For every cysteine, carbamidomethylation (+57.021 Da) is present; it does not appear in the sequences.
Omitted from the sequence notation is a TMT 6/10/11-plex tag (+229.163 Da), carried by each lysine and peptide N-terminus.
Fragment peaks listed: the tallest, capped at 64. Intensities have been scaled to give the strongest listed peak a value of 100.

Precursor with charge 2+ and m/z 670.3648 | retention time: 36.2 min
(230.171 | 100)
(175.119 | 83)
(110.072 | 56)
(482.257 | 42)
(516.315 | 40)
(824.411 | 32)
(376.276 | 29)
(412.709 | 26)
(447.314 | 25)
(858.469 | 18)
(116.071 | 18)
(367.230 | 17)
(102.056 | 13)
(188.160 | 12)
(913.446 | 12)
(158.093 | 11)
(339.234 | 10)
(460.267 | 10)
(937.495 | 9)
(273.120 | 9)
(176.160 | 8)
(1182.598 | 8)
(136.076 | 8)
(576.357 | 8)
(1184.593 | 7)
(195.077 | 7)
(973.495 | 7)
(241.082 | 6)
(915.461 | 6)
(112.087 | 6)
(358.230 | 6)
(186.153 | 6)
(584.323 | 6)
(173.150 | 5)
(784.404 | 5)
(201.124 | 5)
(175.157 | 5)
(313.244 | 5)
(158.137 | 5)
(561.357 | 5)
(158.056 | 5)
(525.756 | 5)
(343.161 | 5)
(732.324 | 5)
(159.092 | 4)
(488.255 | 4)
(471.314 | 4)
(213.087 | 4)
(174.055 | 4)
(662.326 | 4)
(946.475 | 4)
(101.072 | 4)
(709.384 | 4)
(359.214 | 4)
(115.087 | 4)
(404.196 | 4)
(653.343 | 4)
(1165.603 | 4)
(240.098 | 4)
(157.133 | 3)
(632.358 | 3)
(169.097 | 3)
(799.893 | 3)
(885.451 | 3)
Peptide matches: {"HDLNDLIDR": "99%"}
Calculated mass: 1338.7095 Da
Explained intensity: 61%
Cleavages seen: 6 of 8
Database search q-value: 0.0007
Protein match: Threonine synthase-like 2 (Thnsl2, Q80W22)
Position in protein: 71-79
Residues whose order the peaks leave open: L3-N4, I7-D8
Assignments:
(230.171 | 100) = intact tag
(175.119 | 83) = y1
(110.072 | 56) = Imm-H
(482.257 | 42) = b2
(516.315 | 40) = y4
(824.411 | 32) = b5
(376.276 | 29) = n/a
(412.709 | 26) = b5 2+
(447.314 | 25) = n/a
(858.469 | 18) = y7
(116.071 | 18) = n/a
(367.230 | 17) = b1
(102.056 | 13) = n/a
(188.160 | 12) = n/a
(913.446 | 12) = n/a
(158.093 | 11) = y1-NH3
(339.234 | 10) = a1
(460.267 | 10) = n/a
(937.495 | 9) = b6
(273.120 | 9) = y2-NH3
(176.160 | 8) = n/a
(1182.598 | 8) = n/a
(136.076 | 8) = n/a
(576.357 | 8) = n/a
(1184.593 | 7) = n/a
(195.077 | 7) = n/a
(973.495 | 7) = y8
(241.082 | 6) = n/a
(915.461 | 6) = n/a
(112.087 | 6) = Imm-R-NH3
(358.230 | 6) = n/a
(186.153 | 6) = n/a
(584.323 | 6) = n/a
(173.150 | 5) = n/a
(784.404 | 5) = n/a
(201.124 | 5) = n/a
(175.157 | 5) = n/a
(313.244 | 5) = n/a
(158.137 | 5) = n/a
(561.357 | 5) = n/a
(158.056 | 5) = n/a
(525.756 | 5) = n/a
(343.161 | 5) = int. DLN
(732.324 | 5) = n/a
(159.092 | 4) = n/a
(488.255 | 4) = n/a
(471.314 | 4) = n/a
(213.087 | 4) = n/a
(174.055 | 4) = n/a
(662.326 | 4) = n/a
(946.475 | 4) = n/a
(101.072 | 4) = n/a
(709.384 | 4) = b4
(359.214 | 4) = n/a
(115.087 | 4) = n/a
(404.196 | 4) = b5-NH3 2+
(653.343 | 4) = n/a
(1165.603 | 4) = b8
(240.098 | 4) = n/a
(157.133 | 3) = n/a
(632.358 | 3) = n/a
(169.097 | 3) = n/a
(799.893 | 3) = n/a
(885.451 | 3) = n/a

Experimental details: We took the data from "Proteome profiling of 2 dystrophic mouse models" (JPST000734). Organism of origin: Mus musculus. Recorded for this sample: strain: C57BL/6 background; material: tibialis anterior muscle; health: mixed: healthy and Duchenne muscular dystrophy models; multiplexed genotypes: wild type, mdx, mdx52 (3 mice each); fraction: IEF fraction 39. Cleaved with trypsin. Fragmentation: HCD; instrument: Q Exactive.